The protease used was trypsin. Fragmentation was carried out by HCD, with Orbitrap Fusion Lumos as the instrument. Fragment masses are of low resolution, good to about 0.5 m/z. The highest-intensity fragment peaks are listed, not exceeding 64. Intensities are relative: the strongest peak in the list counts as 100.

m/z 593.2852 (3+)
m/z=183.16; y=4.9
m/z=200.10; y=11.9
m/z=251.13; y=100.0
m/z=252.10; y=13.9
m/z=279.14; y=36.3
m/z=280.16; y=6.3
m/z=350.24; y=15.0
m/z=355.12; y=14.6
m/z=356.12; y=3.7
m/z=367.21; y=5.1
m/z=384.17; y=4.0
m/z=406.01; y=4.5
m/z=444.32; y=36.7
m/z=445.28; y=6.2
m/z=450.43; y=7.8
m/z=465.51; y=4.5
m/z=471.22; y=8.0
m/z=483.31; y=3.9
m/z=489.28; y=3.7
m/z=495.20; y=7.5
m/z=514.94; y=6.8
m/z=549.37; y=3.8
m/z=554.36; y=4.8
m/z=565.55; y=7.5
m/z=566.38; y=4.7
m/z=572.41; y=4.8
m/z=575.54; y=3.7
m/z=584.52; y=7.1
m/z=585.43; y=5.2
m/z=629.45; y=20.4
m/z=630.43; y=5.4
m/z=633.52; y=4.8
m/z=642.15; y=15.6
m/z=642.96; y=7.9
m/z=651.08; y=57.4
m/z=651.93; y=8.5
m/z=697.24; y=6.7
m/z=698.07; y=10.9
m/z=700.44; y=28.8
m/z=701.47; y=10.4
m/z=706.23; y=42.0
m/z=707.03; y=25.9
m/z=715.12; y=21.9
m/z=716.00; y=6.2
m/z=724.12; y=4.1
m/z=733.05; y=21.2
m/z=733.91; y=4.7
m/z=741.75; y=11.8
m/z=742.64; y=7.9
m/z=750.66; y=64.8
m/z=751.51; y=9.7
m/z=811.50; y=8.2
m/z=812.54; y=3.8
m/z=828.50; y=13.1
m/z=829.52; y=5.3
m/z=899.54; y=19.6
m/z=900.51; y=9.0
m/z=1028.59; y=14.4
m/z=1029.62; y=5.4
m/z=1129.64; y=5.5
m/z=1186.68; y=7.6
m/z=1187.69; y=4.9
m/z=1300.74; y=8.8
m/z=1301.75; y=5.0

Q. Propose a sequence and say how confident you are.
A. DYAQNGTEAQAGKPAEK - 0.99

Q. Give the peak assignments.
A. 251.13: a2; 279.14: b2; 350.24: b3; 444.32: y4; 445.28: y4 isotope; 450.43: y9++; 514.94: y10++; 554.36: y5-H2O; 565.55: y11++; 572.41: y5; 575.54: b11++; 629.45: y6; 630.43: y6 isotope; 651.08: y13++; 700.44: y7; 701.47: y7 isotope; 715.12: y14++; 750.66: y15++; 811.50: y8-NH3; 812.54: y8-NH3 isotope; 828.50: y8; 829.52: y8 isotope; 899.54: y9; 900.51: y9 isotope; 1028.59: y10; 1029.62: y10 isotope; 1129.64: y11; 1186.68: y12; 1187.69: y12 isotope; 1300.74: y13; 1301.75: y13 isotope